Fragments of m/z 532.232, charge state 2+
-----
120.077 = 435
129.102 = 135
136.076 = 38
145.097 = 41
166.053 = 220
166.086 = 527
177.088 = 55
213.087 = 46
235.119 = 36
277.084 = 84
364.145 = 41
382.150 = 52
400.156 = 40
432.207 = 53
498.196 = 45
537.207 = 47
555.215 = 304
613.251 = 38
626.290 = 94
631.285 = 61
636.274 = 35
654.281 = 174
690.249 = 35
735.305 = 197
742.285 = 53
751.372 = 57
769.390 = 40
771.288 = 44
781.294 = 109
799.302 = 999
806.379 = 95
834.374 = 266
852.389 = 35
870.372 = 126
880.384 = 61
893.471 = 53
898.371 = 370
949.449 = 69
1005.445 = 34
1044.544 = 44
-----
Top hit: M[+15.9949]PHGSSEGVF [0.99]
Chemical formula: C45H66N12O16S
Explained intensity: 54%
Bonds covered: 5 of 9
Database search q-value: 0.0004
Protein match: Calpain-15 (CAPN15, O75808)
Position in protein: 764-773
Taxon: Homo sapiens
Measured neutral mass: 1062.449 Da
Annotated peaks: 166.09 is y1, 235.12 is internal PH, 364.15 is b3-H2O, 382.15 is b3, 400.16 is b8++, 613.25 is b6, 735.31 is b8-CH4SO, 742.29 is b7, 781.29 is b8-H2O, 799.30 is b8, 834.37 is b9-CH4SO, 870.37 is a9, 898.37 is b9

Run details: Source organism: Homo sapiens. Experimental condition: strain: C1R.B*35:01; material: B-lymphoblastoid cells; genotype: transfected with HLA-B*35:01; treatment: uninfected; extract: HLA class I peptides immunopurified with W6/32 antibody; fraction: pool 5. These are peptides measured without any protease digest. MS/MS acquired on Q Exactive.